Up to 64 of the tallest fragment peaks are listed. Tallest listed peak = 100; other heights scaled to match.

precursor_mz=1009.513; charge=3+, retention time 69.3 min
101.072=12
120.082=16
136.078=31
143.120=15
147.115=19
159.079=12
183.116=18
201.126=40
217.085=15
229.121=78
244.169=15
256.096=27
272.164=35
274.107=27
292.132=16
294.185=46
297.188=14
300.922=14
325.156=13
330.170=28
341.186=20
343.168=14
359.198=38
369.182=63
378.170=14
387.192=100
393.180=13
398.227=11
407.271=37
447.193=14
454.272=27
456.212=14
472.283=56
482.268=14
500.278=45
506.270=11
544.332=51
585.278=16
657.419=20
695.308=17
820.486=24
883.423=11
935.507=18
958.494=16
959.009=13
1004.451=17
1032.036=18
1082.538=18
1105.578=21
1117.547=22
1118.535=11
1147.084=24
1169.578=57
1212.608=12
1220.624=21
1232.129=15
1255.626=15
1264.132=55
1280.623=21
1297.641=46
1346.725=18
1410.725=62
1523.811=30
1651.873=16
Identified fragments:
m/z 147.115: y_1 +K
m/z 294.185: y_2 +F
m/z 407.271: y_3 +L
m/z 544.332: y_4 +H
m/z 657.419: y_5 +L
m/z 820.486: y_6 +Y
m/z 935.507: y_7 +D
m/z 1082.538: y_8 +M[Oxidation]
m/z 1169.578: y_9 +S
m/z 1297.641: y_10 +Q
m/z 1410.725: y_11 +L
m/z 1523.811: y_12 +I
m/z 1651.873: y_13 +Q
m/z 958.494: y_15(2+) +TY
m/z 1032.036: y_16(2+) +F
m/z 1147.084: y_18(2+) +TE
m/z 1220.624: y_19(2+) +F
m/z 1264.132: y_20(2+) +S
m/z 229.121: b_2 +LD
m/z 330.170: b_3 +T
m/z 387.192: b_4 +G
m/z 500.278: b_5 +I
m/z 1105.578: y_9-CH4SO
m/z 1280.623: y_10-NH3
m/z 1346.725: y_11-CH4SO
m/z 1232.129: y_20-CH4SO(2+)
m/z 1255.626: y_20-NH3(2+)
m/z 369.182: b_4-H2O
m/z 482.268: b_5-H2O
m/z 201.126: a_2
m/z 359.198: a_4
m/z 472.283: a_5
m/z 159.079: int(TG)
m/z 217.085: int(DT)
m/z 256.096: int(DTG-H2O)
m/z 272.164: int(TGI)
m/z 274.107: int(DTG)
m/z 292.132: int(YQ)
m/z 378.170: int(FTE)
m/z 393.180: int(TYQ)
m/z 506.270: int(TYQI)
m/z 101.072: imm(Q)
m/z 120.082: imm(F)
m/z 136.078: imm(Y)
Rank 1: LDTGISFTEFTYQILQSM[Oxidation]DYLHLFK
Confidence in the match: very high, 99%
Modifications: oxidation on M18
Elemental formula: C141H208N30O42S
Monoisotopic mass: 3025.4783 Da
Intensity explained: 82%
Backbone bonds with an ion: 21 of 24
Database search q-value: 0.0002
Source protein: Tyrosine--tRNA ligase (tyrS, A0AAW9JQI6)
Residues: 157-181
Organism: Carnobacterium maltaromaticum
Stretches of unproven order: L1-D2, T8-E9, T11-Y12

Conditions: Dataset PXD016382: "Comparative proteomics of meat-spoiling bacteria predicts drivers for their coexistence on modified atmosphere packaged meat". The sample: material: bacterial cells; medium: meat simulation medium; time: exponential growth phase. Enzymatic digestion was performed using trypsin. Fragmentation: HCD; instrument: Q Exactive HF-X.